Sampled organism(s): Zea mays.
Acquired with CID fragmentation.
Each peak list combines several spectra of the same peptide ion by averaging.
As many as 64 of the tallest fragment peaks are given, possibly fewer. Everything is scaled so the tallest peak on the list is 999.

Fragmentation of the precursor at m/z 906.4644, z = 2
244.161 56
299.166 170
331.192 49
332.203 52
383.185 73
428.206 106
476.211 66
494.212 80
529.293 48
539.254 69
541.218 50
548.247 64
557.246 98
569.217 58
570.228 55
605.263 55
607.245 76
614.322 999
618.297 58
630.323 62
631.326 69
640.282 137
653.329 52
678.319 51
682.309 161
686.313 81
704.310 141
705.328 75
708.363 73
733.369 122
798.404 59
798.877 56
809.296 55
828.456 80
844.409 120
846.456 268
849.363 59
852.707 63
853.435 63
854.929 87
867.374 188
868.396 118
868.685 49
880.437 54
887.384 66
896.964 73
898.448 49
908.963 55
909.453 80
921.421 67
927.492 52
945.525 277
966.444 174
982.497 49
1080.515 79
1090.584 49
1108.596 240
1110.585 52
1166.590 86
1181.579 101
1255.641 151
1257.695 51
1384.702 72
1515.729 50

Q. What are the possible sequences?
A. {"AQVEEFYVITW(+15.99)VSPK": "secure"}

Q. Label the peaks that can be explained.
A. {"244.16": "y2+ +PK", "331.19": "y3+ +S", "733.37": "y6+ +TW(+15.99)V", "846.46": "y7+ +I", "945.53": "y8+ +V", "1108.60": "y9+ +Y", "1255.64": "y10+ +F", "1384.70": "y11+ +E", "299.17": "b3+ +AQV", "428.21": "b4+ +E", "557.25": "b5+ +E", "704.31": "b6+ +F", "867.37": "b7+ +Y", "966.44": "b8+ +V", "614.32": "y5-H2O+", "828.46": "y7-H2O+", "1090.58": "y9-H2O+", "849.36": "b7-H2O+", "569.22": "int EEFY"}